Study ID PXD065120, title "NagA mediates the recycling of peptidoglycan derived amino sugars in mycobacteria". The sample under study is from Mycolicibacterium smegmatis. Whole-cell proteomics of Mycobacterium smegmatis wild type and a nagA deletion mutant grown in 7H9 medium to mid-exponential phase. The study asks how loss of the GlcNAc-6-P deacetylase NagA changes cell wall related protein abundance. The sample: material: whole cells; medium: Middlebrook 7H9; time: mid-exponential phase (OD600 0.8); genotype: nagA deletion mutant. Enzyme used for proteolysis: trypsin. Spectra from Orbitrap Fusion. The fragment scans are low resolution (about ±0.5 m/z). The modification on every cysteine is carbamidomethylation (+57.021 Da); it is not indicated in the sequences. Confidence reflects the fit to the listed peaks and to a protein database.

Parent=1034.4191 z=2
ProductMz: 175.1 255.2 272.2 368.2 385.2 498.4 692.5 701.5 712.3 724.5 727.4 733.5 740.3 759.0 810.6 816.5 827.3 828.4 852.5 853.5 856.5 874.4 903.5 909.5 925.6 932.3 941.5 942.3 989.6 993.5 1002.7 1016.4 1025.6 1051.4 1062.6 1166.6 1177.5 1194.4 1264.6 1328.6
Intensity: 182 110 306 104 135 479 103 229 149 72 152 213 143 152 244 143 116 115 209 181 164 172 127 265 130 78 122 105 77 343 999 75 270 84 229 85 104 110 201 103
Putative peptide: ADADDDHSDHDM(ox)GGDIIPR - high
Modified residues: oxidation on M12
Elemental formula: C81H122N26O36S
Calculated mass: 2066.8236 Da
Precursor mass error: +0.0 ppm
Explained intensity: 43%
Cleavages seen: 12 of 18
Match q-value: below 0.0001
Protein's organism: Mycolicibacterium smegmatis
Ion assignments: 175.1 = y1 | 272.2 = y2 | 385.2 = y3 | 498.4 = y4 | 727.4 = y7 | 874.4 = y8 | 989.6 = y9 | 1328.6 = y12 | 733.5 = y13²⁺ | 941.5 = y17²⁺ | 740.3 = b7 | 827.3 = b8 | 942.3 = b9 | 1194.4 = b11 | 255.2 = y2-NH3 | 368.2 = y3-NH3 | 724.5 = y13-H2O²⁺ | 932.3 = y17-H2O²⁺ | 712.3 = a7 | 1025.6 = precursor-H2O²⁺